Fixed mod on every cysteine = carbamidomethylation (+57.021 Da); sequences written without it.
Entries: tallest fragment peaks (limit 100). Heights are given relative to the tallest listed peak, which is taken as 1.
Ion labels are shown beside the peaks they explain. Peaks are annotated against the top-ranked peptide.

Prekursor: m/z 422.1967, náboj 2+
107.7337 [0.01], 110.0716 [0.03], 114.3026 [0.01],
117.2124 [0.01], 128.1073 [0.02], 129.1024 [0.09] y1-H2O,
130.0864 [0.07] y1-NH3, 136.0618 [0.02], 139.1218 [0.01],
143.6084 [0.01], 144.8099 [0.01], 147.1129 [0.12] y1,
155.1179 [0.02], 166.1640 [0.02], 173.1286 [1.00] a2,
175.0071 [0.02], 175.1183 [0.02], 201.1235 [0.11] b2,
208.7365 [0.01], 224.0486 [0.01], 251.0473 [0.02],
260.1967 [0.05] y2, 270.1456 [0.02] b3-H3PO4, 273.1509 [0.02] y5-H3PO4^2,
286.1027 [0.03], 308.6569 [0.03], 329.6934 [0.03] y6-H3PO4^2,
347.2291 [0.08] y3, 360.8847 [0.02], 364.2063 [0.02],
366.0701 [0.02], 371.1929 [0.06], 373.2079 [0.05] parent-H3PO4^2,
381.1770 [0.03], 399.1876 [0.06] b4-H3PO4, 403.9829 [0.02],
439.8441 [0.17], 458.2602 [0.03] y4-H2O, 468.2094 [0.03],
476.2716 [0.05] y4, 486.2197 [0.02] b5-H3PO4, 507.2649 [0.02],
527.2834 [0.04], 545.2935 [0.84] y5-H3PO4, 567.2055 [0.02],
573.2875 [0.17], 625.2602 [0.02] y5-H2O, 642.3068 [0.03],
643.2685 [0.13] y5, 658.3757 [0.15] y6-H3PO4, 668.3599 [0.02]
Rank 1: SLS(+79.97)ESIK
How sure: secure
Alternative assignments: none in contention
Modified residues: phosphorylation on S3
Theoretical neutral mass: 842.3787 Da
Error: +0.2 ppm
Explained intensity: 75%
Bond coverage: 5 of 6

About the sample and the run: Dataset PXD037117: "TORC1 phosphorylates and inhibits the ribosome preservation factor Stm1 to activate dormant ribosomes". The study's record names Saccharomyces cerevisiae and Homo sapiens. Experimental condition: extract: phosphopeptides (Fe(III)-IMAC enrichment). Run on Orbitrap Fusion Lumos.